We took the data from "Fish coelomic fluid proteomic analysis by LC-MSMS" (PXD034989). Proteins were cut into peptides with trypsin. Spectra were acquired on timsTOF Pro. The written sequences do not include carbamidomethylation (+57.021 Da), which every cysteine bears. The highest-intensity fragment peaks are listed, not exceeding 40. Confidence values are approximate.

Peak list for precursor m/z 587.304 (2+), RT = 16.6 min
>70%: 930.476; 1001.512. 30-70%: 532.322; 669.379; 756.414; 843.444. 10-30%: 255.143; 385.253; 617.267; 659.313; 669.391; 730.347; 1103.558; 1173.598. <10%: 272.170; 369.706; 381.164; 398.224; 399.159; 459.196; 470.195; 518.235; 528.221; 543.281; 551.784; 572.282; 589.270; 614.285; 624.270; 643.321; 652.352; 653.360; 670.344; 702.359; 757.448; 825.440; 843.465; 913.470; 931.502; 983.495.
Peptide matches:
#1 ATASSSHFLPR (0.99)
Modifications: none | Molecular formula: C51H80N16O16 | Calculated monoisotopic mass: 1172.5938 Da | Bond coverage: 9 of 10 | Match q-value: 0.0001 | Neutral mass: 1172.593 Da | Residues the ladder does not order: P10-R11
Fragment matches: 255.143 y2-17 | 272.170 y2 | 369.706 y6-18^2+ | 385.253 y3 | 399.159 int(SSSH) | 459.196 int(SSHF) | 532.322 y4 | 551.784 y10^2+ | 624.270 b7-18 | 652.352 y5-17 | 669.379 y5 | 756.414 y6 | 825.440 y7-18 | 843.444 y7 | 930.476 y8 | 983.495 y9-18 | 1001.512 y9 | 1173.598 parent